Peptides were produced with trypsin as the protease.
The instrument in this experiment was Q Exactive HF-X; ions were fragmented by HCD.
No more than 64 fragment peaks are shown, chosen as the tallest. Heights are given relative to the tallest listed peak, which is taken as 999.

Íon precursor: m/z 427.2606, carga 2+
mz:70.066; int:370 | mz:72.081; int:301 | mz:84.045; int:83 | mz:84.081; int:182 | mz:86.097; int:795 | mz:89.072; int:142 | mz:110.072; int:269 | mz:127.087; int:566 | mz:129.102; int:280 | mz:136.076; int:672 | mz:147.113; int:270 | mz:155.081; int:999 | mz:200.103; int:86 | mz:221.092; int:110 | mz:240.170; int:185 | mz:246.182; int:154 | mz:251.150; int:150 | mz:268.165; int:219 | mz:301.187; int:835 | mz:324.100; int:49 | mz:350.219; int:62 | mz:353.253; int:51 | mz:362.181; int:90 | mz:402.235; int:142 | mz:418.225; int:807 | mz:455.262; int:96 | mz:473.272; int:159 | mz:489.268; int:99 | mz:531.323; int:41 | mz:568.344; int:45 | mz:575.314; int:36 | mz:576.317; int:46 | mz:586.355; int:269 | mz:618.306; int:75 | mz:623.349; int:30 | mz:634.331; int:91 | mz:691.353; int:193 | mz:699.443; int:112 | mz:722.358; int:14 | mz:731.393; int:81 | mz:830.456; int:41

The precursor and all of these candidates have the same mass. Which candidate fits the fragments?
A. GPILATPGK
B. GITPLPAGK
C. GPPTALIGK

Option A. Matched b and y ions by option: 9 for A, 1 for B and 4 for C.

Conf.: very strong
Fragment annotation: 70.07 -> Imm-P | 84.08 -> Imm-K-NH3 | 86.10 -> Imm-L/I | 127.09 -> a2 | 129.10 -> y1-H2O | 147.11 -> y1 | 155.08 -> b2 | 240.17 -> a3 | 268.17 -> b3 | 301.19 -> y3 | 350.22 -> y7++ | 402.24 -> y4 | 455.26 -> y5-H2O | 473.27 -> y5 | 568.34 -> y6-H2O | 586.36 -> y6 | 699.44 -> y7
Probably co-isolated: AQIHVLEGGEVK (3+), giving 200.10 -> b2 | 246.18 -> y2 | 489.27 -> y5 | 618.31 -> y6 | 731.39 -> y7 | 830.46 -> y8